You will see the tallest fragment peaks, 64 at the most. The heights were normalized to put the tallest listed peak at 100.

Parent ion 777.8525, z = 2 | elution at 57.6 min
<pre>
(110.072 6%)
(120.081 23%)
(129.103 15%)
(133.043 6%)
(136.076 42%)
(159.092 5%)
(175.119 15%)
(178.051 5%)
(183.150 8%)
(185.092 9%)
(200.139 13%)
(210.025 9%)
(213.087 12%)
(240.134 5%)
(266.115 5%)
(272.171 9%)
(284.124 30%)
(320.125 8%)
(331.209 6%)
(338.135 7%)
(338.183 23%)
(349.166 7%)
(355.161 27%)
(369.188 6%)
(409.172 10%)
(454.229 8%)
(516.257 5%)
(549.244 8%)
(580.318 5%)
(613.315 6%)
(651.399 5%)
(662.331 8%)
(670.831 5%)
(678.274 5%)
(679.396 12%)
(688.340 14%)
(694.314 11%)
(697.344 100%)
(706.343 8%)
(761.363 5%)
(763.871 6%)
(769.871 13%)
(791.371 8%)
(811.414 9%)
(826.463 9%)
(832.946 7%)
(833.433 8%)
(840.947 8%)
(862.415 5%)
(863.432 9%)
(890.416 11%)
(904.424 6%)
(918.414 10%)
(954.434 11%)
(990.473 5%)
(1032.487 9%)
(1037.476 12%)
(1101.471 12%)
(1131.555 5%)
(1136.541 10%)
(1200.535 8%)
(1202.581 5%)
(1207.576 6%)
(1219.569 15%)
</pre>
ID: DPAAVM[Oxidation]YELAEC[Carbamidomethyl]R[Methyl], 0.95
Formula: C65H103N17O23S2
Monoisotopic mass: 1553.6854 Da
Measured neutral mass: 1553.690 Da
Peak labels: imm. C(cam) = 133.043 | imm. Y = 136.076 | a2 = 185.092 | b2 = 213.087 | PAA internal = 240.134 | b3-H2O = 266.115 | b3 = 284.124 | y2 = 349.166 | b4 = 355.161 | b5 = 454.229 | y4 = 549.244 | y5 = 662.331 | y6 = 791.371 | y7 = 954.434 | y8-CH4SO = 1037.476 | y8 = 1101.471 | y9-CH4SO = 1136.541 | y9 = 1200.535 | y10-CH4SO = 1207.576

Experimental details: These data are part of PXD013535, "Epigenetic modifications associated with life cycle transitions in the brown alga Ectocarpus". The sample was taken from Ectocarpus siliculosus. Proteolysis: trypsin. Fragment spectra were generated by HCD and measured on Q Exactive HF-X.